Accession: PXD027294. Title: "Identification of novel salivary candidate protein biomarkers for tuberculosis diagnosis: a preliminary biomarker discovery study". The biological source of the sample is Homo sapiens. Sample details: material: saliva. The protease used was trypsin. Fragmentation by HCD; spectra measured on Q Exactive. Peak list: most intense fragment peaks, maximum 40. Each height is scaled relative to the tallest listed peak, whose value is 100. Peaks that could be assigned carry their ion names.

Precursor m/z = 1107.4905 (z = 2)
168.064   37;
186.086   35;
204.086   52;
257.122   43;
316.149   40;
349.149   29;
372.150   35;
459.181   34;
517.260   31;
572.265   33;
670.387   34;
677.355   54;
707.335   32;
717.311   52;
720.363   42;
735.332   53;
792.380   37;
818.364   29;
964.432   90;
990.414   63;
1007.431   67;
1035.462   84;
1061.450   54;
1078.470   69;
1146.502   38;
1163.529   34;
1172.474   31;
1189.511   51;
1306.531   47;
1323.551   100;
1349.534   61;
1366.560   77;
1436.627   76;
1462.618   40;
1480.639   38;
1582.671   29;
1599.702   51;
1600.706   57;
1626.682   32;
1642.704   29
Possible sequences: no peptide assigned